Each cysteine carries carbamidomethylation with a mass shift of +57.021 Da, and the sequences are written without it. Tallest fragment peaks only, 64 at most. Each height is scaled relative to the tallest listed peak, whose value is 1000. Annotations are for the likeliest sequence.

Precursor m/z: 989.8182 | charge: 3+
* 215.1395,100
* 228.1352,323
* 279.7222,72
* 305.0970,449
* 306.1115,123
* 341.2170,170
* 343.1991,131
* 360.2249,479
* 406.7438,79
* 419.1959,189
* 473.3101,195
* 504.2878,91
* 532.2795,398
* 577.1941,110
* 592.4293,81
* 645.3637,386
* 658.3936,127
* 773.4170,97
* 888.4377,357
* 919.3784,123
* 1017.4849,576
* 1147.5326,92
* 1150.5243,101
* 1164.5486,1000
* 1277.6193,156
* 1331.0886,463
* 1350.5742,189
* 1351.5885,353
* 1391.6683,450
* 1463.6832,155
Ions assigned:
y3	360.2249
y4	473.3101
y6	658.3936
y7	773.4170
y8	888.4377
y9	1017.4849
y10	1164.5486
y11	1277.6193
y12	1391.6683
b2	215.1395
b4	419.1959
b5	532.2795
b6	645.3637
b10	1150.5243
b12	1350.5742
b13	1463.6832
y3-NH3	343.1991
y10-NH3	1147.5326
a5	504.2878
int IN	228.1352
int TGM[Oxidation]	306.1115
int LIN	341.2170
Proposed peptide: ITGM[Oxidation]LLEM[Oxidation]DNAELINLFEDDNALNVK
Match confidence: confident
PTMs: oxidation on M4 and oxidation on M8
Calculated mass: 2966.4253 Da
Precursor error: +2.5 ppm
Matched intensity: 77%
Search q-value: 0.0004
Source protein: Polyadenylate-binding protein (SMACR_03445, A0A8S8ZXM2)
Species: Sordaria macrospora
Observed mass: 2966.433 Da
Stretches of unproven order: I1-T2, G3-M4, E7-N10, A11-E12, N21-A22, N24-K26

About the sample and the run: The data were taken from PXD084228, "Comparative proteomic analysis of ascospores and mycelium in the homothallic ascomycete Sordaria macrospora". Biological source: Sordaria macrospora. Sample conditions: genotype: wild type; medium: SWG medium. The digest was prepared with trypsin. Fragmentation by HCD; spectra measured on Q Exactive HF.